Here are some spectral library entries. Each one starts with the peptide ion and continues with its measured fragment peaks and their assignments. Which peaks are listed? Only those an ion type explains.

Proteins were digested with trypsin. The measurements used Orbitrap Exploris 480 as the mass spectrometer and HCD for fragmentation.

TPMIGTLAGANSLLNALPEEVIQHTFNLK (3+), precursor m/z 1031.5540
(147.112,4) (y1)
(171.112,6) (a2)
(186.087,4) (internal-AN)
(199.107,8) (b2)
(227.102,3) (internal-PE)
(228.134,6) (internal-LN)
(229.100,4) (internal-PM)
(299.171,7) (internal-LNA)
(312.137,3) (b3-H2O)
(330.147,15) (b3)
(356.144,6) (internal-PEE)
(415.236,7) (a4)
(443.231,11) (b4)
(455.212,6) (internal-PEEV)
(482.241,3) (b5-H2O)
(500.253,4) (b5)
(521.308,4) (y4)
(583.289,4) (b6-H2O)
(601.302,4) (b6)
(622.354,6) (y5)
(696.371,7) (b7-H2O)
(714.385,6) (b7)
(719.377,3) (y12-NH3²⁺)
(727.885,27) (y12²⁺)
(759.414,11) (y6)
(767.409,5) (b8-H2O)
(784.429,6) (y13²⁺)
(785.422,9) (b8)
(887.472,8) (y7)
(913.481,6) (b10)
(1000.556,10) (y8)
(1027.520,3) (b11)
(1096.542,9) (b12-H2O)
(1114.554,11) (b12)
(1190.137,4) (y22²⁺)
(1209.626,5) (b13-H2O)
(1227.637,8) (b13)
(1325.713,6) (y25²⁺)
(1436.751,6) (b15-H2O)
(1437.747,8) (b15-NH3)
(1454.760,100) (b15)
(1525.801,3) (b16)
(1567.848,11) (y13)
(1638.883,8) (b17)
(1752.928,8) (y15)
(1866.007,4) (y16)
Confidence in the match: probable
Other candidates: PTMIGTLAGANSLLNALPEEVIQHTFNLK (unlikely)

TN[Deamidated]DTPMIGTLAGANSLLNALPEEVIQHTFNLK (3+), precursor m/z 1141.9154
(228.134,5) (internal-LN)
(229.100,7) (internal-PM)
(299.171,7) (internal-LNA)
(332.108,10) (b3)
(342.183,6) (internal-PMI)
(356.145,7) (internal-PEE)
(415.145,12) (b4-H2O)
(433.155,15) (b4)
(455.213,6) (internal-PEEV)
(521.307,5) (y4)
(622.355,9) (y5)
(643.239,8) (b6-H2O)
(661.249,10) (b6)
(719.377,5) (y12-NH3²⁺)
(727.885,28) (y12²⁺)
(746.339,7) (a7)
(756.322,11) (b7-H2O)
(759.414,15) (y6)
(774.332,21) (b7)
(784.423,6) (y13²⁺)
(784.923,7) (y13²⁺ isotope)
(887.470,8) (y7)
(932.397,5) (b9)
(1000.556,8) (y8)
(1045.479,7) (b10)
(1098.508,5) (b11-H2O)
(1099.631,5) (y9)
(1116.521,9) (b11)
(1228.661,5) (y10)
(1244.581,5) (b13)
(1428.631,10) (b15-NH3)
(1436.755,5) (y12-H2O)
(1437.740,10) (y12-NH3)
(1454.761,100) (y12)
(1567.846,12) (y13)
(1638.888,5) (y14)
(1639.886,7) (y14 isotope)
(1752.920,8) (y15)
(1753.917,9) (y15 isotope)
Confidence in the match: probable

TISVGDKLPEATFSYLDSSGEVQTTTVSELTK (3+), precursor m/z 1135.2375
(120.081,53) (immonium F)
(129.102,26) (y1-H2O)
(136.075,59) (immonium Y)
(147.113,13) (y1)
(187.144,92) (a2)
(215.139,66) (b2)
(248.160,33) (y2)
(251.103,14) (internal-SY)
(284.160,24) (b3-H2O)
(298.140,21) (internal-PEA)
(302.171,25) (b3)
(361.245,29) (y3)
(383.229,25) (b4-H2O)
(392.181,14) (internal-YLD)
(479.214,16) (internal-SYLD)
(490.286,15) (y4)
(546.253,13) (internal-PEATF)
(573.289,15) (b6)
(577.319,100) (y5)
(597.819,15) (b12-H2O²⁺)
(606.826,17) (b12²⁺)
(671.358,17) (b13-H2O²⁺)
(671.856,18) (b13-H2O²⁺ isotope)
(676.387,32) (y6)
(701.380,18) (b7)
(714.871,57) (b14-H2O²⁺)
(723.880,17) (b14²⁺)
(777.433,52) (y7)
(796.463,17) (b8-H2O)
(814.465,98) (b8)
(878.481,66) (y8)
(979.527,86) (y9)
(1040.563,23) (b10)
(1089.577,21) (y10-H2O)
(1090.559,27) (y10-NH3)
(1107.587,93) (y10)
(1111.598,42) (b11)
(1206.656,90) (y11)
(1212.642,23) (b12)
(1335.698,19) (y12)
(1359.715,25) (b13)
(1392.721,98) (y13)
(1428.735,26) (b14-H2O)
(1446.750,23) (b14)
(1479.757,46) (y14)
(1566.779,45) (y15)
(1681.811,64) (y16)
(1794.895,20) (y17)
Confidence in the match: confident